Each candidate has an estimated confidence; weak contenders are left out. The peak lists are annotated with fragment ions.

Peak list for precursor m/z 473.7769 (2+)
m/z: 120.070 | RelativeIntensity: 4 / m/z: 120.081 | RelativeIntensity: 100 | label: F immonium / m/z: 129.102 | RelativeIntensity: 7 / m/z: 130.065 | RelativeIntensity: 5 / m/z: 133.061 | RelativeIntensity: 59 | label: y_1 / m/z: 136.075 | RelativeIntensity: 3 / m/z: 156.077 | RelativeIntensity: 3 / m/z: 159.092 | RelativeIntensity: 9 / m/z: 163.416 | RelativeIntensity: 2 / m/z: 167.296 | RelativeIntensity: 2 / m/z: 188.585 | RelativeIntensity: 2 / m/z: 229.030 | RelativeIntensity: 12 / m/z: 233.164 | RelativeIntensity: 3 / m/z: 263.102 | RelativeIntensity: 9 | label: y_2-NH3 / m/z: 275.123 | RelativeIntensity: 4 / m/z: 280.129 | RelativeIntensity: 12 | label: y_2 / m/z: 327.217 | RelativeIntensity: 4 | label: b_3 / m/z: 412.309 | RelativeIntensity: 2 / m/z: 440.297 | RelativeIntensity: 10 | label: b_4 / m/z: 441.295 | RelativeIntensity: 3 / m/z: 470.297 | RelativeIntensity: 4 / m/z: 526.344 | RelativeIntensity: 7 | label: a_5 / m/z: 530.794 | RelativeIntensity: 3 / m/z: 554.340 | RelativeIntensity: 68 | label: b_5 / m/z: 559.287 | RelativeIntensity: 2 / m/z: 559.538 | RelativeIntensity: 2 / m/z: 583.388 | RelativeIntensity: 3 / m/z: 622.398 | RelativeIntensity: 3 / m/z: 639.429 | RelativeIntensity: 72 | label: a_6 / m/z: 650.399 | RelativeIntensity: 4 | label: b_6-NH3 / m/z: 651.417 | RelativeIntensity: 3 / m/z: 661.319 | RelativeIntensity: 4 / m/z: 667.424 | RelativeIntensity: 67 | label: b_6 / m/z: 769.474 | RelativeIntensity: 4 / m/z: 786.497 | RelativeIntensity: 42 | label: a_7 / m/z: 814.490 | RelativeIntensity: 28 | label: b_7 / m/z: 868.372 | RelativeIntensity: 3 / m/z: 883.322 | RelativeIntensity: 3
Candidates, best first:
1. RIGLNLFN (prob. 95%)
Elemental formula: C43H71N13O11; Theoretical neutral mass: 945.5396 Da; Precursor error: -0.4 ppm; Intensity explained: 84%; Backbone bonds with an ion: 5 of 7

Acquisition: Species sampled: Homo sapiens. Conditions of this sample: material: frontal cortex; clinical group: Alzheimer's disease. Proteolytic enzyme: Lys-N. Mass spectrometer: Orbitrap Eclipse. Fragmentation method: HCD.